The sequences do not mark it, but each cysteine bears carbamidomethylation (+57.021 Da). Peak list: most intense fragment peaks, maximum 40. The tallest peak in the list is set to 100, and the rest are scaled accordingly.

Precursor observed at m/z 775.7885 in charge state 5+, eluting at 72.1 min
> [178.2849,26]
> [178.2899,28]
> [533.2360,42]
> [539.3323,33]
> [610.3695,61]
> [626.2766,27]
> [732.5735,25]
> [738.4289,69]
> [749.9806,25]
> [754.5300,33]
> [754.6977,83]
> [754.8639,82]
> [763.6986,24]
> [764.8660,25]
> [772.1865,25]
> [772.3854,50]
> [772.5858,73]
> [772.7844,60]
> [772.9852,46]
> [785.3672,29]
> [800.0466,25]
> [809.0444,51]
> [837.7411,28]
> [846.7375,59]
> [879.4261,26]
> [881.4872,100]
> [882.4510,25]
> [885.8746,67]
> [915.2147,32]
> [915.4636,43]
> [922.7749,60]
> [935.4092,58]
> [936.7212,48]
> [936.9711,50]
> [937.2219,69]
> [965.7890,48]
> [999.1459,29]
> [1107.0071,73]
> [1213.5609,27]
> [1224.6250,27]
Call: MSMGHEVVGHWFNEEVKENLALLDEVE[Methyl]QAAHALK
Match probability: 35%
What each peak is: 539.3323 y5; 610.3695 y6; 738.4289 y7; 881.4872 y8; 1224.6250 y11; 533.2360 b10++; 626.2766 b11++; 885.8746 b15++; 935.4092 b16++; 785.3672 b20+++; 809.0444 b21+++; 846.7375 b22+++; 922.7749 b24+++; 965.7890 b25+++; 772.1865 precursor-H2O^5; 772.3854 precursor-NH3^5; 772.5858 precursor-NH3^5 iso1; 772.7844 precursor-NH3^5 iso2; 772.9852 precursor-NH3^5 iso3

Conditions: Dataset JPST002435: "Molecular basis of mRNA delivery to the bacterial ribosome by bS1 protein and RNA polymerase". The material is from Escherichia coli. Conditions of this sample: fraction: peptide SEC fraction 5. Proteolysis: trypsin. How were the spectra acquired? On Orbitrap Fusion Lumos, using HCD.